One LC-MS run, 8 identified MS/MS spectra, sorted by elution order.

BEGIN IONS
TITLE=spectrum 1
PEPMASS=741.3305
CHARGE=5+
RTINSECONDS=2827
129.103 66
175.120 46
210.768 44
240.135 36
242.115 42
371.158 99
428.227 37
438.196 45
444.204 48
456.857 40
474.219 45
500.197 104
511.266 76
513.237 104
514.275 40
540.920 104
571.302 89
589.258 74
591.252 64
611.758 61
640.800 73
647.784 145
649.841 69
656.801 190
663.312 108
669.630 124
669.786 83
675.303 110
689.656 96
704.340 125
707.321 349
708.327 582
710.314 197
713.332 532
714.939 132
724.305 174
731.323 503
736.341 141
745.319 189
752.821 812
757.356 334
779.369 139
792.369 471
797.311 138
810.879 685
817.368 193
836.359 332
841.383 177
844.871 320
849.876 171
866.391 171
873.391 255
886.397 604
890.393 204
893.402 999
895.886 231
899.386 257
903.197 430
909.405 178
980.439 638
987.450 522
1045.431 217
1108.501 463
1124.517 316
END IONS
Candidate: KETDDSNEM[+15.9949]RPQGPSTQSDSALSTHTEGEGPQNR [very high]
Modified residues: oxidation on M9 | Theoretical neutral mass: 3701.6096 Da
Labelled peaks:
175.120	y1
514.275	y4
571.302	y5
757.356	y7
886.397	y8
987.450	y9
1124.517	y10
656.801	y12(2+)
438.196	y12(3+)
713.332	y13(2+)
792.369	y15(2+)
849.876	y16(2+)
893.402	y17(2+)
474.219	b4
589.258	b5
611.758	b10(2+)
724.305	b12(2+)
752.821	b13(2+)
844.871	b15(2+)
647.784	y12-18(2+)
704.340	y13-18(2+)
841.383	y16-17(2+)
240.135	b2-18
836.359	b15-17(2+)
242.115	int. GPS

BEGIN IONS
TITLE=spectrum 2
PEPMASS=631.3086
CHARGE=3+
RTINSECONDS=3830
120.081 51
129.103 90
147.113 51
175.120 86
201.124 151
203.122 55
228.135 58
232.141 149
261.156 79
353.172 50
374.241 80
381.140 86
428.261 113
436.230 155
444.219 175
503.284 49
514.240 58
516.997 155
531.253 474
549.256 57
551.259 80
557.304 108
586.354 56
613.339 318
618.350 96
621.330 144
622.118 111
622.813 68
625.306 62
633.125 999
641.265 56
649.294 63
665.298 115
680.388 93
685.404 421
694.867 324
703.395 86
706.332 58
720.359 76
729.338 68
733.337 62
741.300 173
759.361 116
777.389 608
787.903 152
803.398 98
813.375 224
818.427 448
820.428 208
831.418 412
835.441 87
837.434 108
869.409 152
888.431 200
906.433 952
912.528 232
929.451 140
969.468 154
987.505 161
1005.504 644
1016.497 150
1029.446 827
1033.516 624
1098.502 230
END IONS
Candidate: QGTEVDEKVEFVSPDGR [very high]
Modified residues: none | Theoretical neutral mass: 1890.8959 Da | Protein match: Hydrolase, alpha/beta fold family protein (BN1205_085830, B9Q1S8)
Labelled peaks:
175.120	y1
232.141	y2
444.219	y4
531.253	y5
777.389	y7
906.433	y8
1005.504	y9
803.398	y14(2+)
888.431	y8-18
622.813	y11-18(2+)
741.300	b7-18
869.409	b8-18
1098.502	b10-17
549.256	b10-18(2+)
625.306	precursor-18(3+)
120.081	immonium F

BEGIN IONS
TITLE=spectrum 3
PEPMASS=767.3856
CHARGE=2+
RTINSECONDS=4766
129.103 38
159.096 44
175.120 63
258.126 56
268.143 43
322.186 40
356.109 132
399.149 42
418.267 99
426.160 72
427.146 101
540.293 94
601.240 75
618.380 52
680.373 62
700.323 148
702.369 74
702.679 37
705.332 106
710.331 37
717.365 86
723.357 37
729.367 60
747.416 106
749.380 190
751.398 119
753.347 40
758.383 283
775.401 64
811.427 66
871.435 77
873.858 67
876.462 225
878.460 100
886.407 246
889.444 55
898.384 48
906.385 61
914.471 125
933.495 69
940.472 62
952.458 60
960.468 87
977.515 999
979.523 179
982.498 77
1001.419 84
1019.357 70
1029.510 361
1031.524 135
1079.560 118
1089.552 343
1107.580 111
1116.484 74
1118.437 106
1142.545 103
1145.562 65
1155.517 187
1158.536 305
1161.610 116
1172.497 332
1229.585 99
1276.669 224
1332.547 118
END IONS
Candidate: QEDAITEESIGLTK [high]
Modified residues: none | Theoretical neutral mass: 1532.7570 Da | Protein match: Pre-mRNA-splicing factor SLU7 (BN1205_094910, B6KAF0)
Labelled peaks:
418.267	y4
618.380	y6
747.416	y7
876.462	y8
977.515	y9
1276.669	y12
1116.484	b10
129.103	y1-18
356.109	b3-17
426.160	b4-18
427.146	b4-17
898.384	b8-18
1155.517	b11-18
758.383	precursor-18(2+)

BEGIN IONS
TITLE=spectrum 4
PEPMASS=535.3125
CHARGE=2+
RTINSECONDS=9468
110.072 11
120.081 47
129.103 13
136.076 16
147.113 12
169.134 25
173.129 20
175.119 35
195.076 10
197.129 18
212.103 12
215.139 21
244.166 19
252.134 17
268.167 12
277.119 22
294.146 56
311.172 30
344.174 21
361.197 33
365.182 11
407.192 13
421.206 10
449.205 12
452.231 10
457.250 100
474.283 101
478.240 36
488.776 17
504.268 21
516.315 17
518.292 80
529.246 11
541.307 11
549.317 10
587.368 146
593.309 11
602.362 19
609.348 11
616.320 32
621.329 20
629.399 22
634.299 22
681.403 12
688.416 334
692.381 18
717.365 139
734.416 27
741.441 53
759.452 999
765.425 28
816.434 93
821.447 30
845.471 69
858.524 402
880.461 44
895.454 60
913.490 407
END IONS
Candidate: NPVATLLWR [very high]
Modified residues: none | Theoretical neutral mass: 1068.6080 Da | Protein match: Uncharacterized protein (BN1205_093810, B6KA45)
Labelled peaks:
175.119	y1
361.197	y2
474.283	y3
587.368	y4
688.416	y5
759.452	y6
858.524	y7
212.103	b2
311.172	b3
344.174	y2-17
741.441	y6-18
195.076	b2-17
294.146	b3-17
365.182	b4-17
169.134	int. PV-28
197.129	int. PV
215.139	int. TL
268.167	int. PVA

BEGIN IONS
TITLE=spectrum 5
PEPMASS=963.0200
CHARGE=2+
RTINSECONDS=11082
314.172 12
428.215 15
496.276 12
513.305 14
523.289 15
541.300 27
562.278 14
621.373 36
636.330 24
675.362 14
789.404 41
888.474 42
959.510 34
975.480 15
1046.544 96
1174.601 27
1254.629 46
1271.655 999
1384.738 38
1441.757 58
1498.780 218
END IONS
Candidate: EALLGGLPQSAVNLQC[+57.0215]VR [very high]
Modified residues: carbamidomethylation on C16 | Theoretical neutral mass: 1924.0200 Da | Protein match: D-3-phosphoglycerate dehydrogenase (BN1205_091750, B9PNE7)
Labelled peaks:
562.278	y4
675.362	y5
789.404	y6
888.474	y7
959.510	y8
1046.544	y9
1174.601	y10
1271.655	y11
636.330	y11(2+)
1384.738	y12
1441.757	y13
1498.780	y14
314.172	b3
541.300	b6
1254.629	y11-17
523.289	b6-18
513.305	a6

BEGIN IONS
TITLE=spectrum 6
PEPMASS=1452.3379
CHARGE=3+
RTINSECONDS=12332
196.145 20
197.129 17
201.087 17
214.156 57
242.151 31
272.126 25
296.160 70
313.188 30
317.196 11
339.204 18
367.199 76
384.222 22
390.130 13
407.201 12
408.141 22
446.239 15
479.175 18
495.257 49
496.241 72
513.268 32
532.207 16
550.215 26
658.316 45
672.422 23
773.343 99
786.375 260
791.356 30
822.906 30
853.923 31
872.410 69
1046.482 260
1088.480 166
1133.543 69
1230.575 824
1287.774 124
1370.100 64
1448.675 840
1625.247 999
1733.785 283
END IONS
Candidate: QIAAEYDVTDGPNDQGEMYTRPGILGDAFPSPYPNEEAAR [high]
Modified residues: none | Theoretical neutral mass: 4353.9761 Da | Protein match: Cytochrome C1, putative (BN1205_005450, A0A125YTU4)
Labelled peaks:
317.196	y3
446.239	y4
786.375	y7
1046.482	y9
1133.543	y10
1230.575	y11
1448.675	y13
1733.785	y16
1625.247	y30(2+)
242.151	b2
313.188	b3
384.222	b4
513.268	b5
791.356	b7
296.160	b3-17
367.199	b4-17
495.257	b5-18
496.241	b5-17
658.316	b6-18
773.343	b7-18
872.410	b8-18
1088.480	b10-18
214.156	a2
201.087	int. AE
272.126	int. AAE
390.130	int. EYD-18
408.141	int. EYD
479.175	int. AEYD

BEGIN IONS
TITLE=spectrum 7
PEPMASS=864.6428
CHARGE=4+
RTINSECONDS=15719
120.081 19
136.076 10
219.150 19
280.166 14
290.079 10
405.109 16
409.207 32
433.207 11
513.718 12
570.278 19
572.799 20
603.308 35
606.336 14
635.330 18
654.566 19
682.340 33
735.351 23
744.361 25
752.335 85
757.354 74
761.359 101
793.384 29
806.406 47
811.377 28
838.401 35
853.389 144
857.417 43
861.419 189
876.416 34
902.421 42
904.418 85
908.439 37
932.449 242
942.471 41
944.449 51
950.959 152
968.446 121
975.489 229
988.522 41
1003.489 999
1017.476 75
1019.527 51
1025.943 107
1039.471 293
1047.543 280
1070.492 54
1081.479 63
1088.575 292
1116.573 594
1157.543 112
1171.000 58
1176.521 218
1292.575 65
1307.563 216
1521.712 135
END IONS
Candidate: VFIDRDDAALC[+57.0215]EDGEEVTLMHWGNC[+57.0215]IFDK [high]
Modified residues: carbamidomethylation on C11 and carbamidomethylation on C25 | Theoretical neutral mass: 3454.5268 Da | Protein match: glutamate--tRNA ligase (TGRH88_067150, A0A7J6K1C9)
Labelled peaks:
409.207	y3
853.389	y7
1039.471	y8
1176.521	y9
1307.563	y10
1521.712	y12
761.359	y12(2+)
968.446	y16(2+)
1025.943	y17(2+)
1070.492	y27(3+)
861.419	b7
932.449	b8
1003.489	b9
1116.573	b10
1081.479	y18-18(2+)
752.335	b13-17(2+)
219.150	a2
975.489	a9
1088.575	a10
290.079	int. C[+57.0215]E
405.109	int. C[+57.0215]ED
120.081	immonium F

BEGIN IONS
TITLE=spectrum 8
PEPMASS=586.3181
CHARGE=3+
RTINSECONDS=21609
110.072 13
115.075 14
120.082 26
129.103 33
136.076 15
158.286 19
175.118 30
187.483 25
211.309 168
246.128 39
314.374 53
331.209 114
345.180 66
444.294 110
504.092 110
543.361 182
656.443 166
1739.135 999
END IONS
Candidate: SEEDAEDVLLLVLGVR [high]
Modified residues: none | Theoretical neutral mass: 1755.9254 Da
Labelled peaks:
175.118	y1
331.209	y3
444.294	y4
543.361	y5
656.443	y6

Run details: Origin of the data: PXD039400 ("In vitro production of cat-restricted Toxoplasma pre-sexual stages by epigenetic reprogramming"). Species listed for the study: Homo sapiens and Toxoplasma gondii RH. The sample: strain: RH AP2XII-1 mAID / AP2XI-2 mAID; material: infected human foreskin fibroblast cells; genotype: AP2XII-1 and AP2XI-2 conditional double knockdown (auxin-inducible degron); treatment: indole-3-acetic acid (AP2 depletion); time: 48 h; medium: DMEM with 10% fetal bovine serum. The peptides come from proteins digested with trypsin. Instrument = Q Exactive HF.